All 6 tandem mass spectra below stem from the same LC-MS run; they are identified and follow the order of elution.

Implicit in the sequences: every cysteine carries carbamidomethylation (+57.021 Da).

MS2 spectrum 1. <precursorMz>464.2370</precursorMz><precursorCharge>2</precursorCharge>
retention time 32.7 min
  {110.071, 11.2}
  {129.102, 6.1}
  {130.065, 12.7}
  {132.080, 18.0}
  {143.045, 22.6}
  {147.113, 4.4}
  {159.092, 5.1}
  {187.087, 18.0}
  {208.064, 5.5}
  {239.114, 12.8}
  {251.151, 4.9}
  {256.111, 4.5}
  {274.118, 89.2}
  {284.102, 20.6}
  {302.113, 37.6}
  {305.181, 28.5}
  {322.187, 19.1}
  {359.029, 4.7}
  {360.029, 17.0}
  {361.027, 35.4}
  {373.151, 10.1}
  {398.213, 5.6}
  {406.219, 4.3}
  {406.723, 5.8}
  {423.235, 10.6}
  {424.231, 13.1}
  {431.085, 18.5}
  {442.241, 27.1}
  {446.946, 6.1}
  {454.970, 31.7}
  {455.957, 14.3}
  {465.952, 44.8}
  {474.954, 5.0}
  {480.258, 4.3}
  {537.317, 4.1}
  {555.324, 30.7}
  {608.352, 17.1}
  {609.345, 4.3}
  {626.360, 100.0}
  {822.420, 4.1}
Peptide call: N(deam)WAIHTGK
Probability correct: 99%
Formula: C42H62N12O12; Explained intensity: 63%; Source protein: Interferon regulatory factor 2 (IRF2, P14316); Location: 57-64
Interpreted peaks: 147.113 y1, 305.181 y3, 442.241 y4, 555.324 y5, 626.360 y6, 406.723 y7^2, 302.113 b2, 373.151 b3, 129.102 y1-18, 424.231 y4-18, 537.317 y5-18, 608.352 y6-18, 398.213 y7-17^2, 284.102 b2-18, 274.118 a2, 239.114 internal HT, 251.151 internal IH, 322.187 internal AIH, 423.235 internal AIHT, 110.071 imm. H, 159.092 imm. W

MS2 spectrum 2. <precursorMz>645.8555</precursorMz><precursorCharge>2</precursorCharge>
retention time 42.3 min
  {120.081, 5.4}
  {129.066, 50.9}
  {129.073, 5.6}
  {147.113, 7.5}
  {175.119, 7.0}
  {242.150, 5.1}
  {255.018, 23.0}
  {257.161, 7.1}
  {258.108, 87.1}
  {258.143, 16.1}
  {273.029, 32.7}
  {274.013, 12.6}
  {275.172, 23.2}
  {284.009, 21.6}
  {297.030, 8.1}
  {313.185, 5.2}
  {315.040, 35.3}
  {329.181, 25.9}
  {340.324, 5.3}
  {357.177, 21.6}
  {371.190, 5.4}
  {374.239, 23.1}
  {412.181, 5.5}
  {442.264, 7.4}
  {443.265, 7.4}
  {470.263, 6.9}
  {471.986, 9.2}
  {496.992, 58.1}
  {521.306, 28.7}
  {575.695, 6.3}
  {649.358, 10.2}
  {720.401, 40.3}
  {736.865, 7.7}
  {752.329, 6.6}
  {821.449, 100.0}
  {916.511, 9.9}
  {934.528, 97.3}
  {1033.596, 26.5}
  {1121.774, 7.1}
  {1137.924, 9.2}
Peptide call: GAEVLTAQFVQK
Probability correct: 99%
Formula: C58H95N15O18; Explained intensity: 68%; Source protein: Protein TASOR 2 (TASOR2, Q5VWN6); Location: 402-413
Interpreted peaks: 147.113 y1, 275.172 y2, 374.239 y3, 521.306 y4, 649.358 y5, 720.401 y6, 821.449 y7, 934.528 y8, 1033.596 y9, 129.066 b2, 258.108 b3, 357.177 b4, 470.263 b5, 257.161 y2-18, 258.143 y2-17, 916.511 y8-18, 329.181 a4, 442.264 a5, 120.081 imm. F

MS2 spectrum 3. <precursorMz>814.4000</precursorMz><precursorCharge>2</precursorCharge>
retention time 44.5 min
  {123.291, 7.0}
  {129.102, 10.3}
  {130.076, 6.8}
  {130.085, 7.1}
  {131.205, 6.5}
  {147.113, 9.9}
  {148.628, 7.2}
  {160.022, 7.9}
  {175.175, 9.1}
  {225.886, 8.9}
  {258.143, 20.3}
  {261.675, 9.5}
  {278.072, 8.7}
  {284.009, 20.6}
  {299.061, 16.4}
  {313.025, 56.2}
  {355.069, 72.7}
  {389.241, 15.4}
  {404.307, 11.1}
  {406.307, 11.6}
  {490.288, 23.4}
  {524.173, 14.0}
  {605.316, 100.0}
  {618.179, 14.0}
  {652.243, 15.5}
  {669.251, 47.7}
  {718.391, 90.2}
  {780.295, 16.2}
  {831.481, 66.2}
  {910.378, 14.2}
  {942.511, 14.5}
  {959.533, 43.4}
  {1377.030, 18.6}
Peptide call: (pyro)-QNSNNQQIIDTLEK
Probability correct: 99%
Formula: C67H110N20O27; Explained intensity: 62%; Source protein: Dynein regulatory complex protein 10 (IQCD, Q96DY2); Location: 218-231
Interpreted peaks: 147.113 y1, 389.241 y3, 490.288 y4, 605.316 y5, 718.391 y6, 831.481 y7, 959.533 y8, 669.251 b6, 129.102 y1-18, 130.085 y1-17, 258.143 y2-18, 942.511 y8-17, 524.173 b5-17, 652.243 b6-17, 780.295 b7-17

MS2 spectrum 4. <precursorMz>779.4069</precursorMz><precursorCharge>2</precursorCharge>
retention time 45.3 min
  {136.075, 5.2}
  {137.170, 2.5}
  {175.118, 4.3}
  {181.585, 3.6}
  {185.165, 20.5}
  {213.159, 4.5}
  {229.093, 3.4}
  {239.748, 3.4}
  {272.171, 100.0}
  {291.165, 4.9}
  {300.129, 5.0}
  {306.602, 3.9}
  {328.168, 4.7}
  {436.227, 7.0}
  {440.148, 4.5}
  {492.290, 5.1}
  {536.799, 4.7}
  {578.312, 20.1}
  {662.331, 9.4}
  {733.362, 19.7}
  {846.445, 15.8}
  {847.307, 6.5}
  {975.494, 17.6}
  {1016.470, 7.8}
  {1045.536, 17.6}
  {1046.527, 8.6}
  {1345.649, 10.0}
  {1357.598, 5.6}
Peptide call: IVGGNAAQ(deam)LAQFDPR
Probability correct: 90%
Alternatives: IVGGN(deam)AAQLAQFDPR (confidence 5%)
Formula: C68H108N20O22; Explained intensity: 67%; Source protein: Glycerol-3-phosphate dehydrogenase [NAD(+)], cytoplasmic (GPD1, P21695); Location: 21-35
Interpreted peaks, taking the likeliest candidate: 175.118 y1, 272.171 y2, 662.331 y5, 733.362 y6, 846.445 y7, 975.494 y8, 1046.527 y9, 1345.649 y13, 213.159 b2, 185.165 a2, 229.093 internal GGN, 300.129 internal GGNA

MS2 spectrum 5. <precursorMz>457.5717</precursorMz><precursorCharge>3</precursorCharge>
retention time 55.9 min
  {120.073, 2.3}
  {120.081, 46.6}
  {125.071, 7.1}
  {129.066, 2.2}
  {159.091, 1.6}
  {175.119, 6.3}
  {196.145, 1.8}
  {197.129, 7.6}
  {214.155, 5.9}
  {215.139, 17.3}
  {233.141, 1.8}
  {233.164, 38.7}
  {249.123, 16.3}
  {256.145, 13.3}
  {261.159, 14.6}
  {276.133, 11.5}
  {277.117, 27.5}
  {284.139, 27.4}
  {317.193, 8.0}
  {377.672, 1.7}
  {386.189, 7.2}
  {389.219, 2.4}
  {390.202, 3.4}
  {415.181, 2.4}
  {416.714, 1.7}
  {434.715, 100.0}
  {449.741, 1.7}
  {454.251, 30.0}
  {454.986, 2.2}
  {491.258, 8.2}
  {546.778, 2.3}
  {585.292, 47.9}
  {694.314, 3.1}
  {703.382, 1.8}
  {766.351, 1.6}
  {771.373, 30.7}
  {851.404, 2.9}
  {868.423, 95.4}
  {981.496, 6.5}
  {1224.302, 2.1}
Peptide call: IFQ(deam)IPWMHAAR
Probability correct: 99%
Formula: C65H95N17O14S; Explained intensity: 87%; Source protein: Interferon regulatory factor 2 (IRF2, P14316); Location: 33-43
Interpreted peaks: 175.119 y1, 317.193 y3, 454.251 y4, 585.292 y5, 771.373 y6, 386.189 y6^2, 868.423 y7, 434.715 y7^2, 491.258 y8^2, 261.159 b2, 390.202 b3, 377.672 y6-17^2, 851.404 y7-17, 233.164 a2, 249.123 internal FQ(deam)-28, 256.145 internal PW-28, 277.117 internal FQ(deam), 284.139 internal PW, 415.181 internal PWM, 694.314 internal PWMHAA, 120.081 imm. F, 159.091 imm. W

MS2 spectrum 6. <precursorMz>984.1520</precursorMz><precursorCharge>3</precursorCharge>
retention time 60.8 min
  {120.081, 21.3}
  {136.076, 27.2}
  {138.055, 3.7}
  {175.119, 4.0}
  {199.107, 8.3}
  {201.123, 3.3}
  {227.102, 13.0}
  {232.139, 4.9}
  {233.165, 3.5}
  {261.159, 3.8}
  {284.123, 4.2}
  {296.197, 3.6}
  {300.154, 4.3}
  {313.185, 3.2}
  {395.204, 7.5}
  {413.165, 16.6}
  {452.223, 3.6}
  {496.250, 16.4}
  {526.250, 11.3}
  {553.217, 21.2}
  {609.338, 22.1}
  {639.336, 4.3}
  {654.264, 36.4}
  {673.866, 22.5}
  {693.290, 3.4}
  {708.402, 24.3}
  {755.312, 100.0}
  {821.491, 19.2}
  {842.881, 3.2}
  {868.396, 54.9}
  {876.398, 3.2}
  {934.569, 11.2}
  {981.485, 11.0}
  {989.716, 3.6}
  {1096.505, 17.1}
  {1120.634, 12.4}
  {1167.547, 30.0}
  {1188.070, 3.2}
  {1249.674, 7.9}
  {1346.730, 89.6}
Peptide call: SLNFNMSVSSMEYIPEGEILVITYGR picked at isotope +1
Probability correct: 90%
Formula: C131H205N31O42S2; Explained intensity: 54%; Source protein: Serine-threonine kinase receptor-associated protein (STRAP, Q9Y3F4); Location: 179-204
Interpreted peaks: 175.119 y1, 232.139 y2, 395.204 y3, 496.250 y4, 609.338 y5, 708.402 y6, 821.491 y7, 934.569 y8, 1120.634 y10, 1249.674 y11, 1346.730 y12, 673.866 y12^2, 201.123 b2, 876.398 b8-17, 199.107 internal PE-28, 227.102 internal PE, 284.123 internal PEG, 300.154 internal GEI, 413.165 internal PEGE, 526.250 internal PEGEI, 639.336 internal PEGEIL, 120.081 imm. F, 136.076 imm. Y

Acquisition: The origin of the sample is Homo sapiens. The protease used was trypsin. The technique used to fragment the peptides was HCD.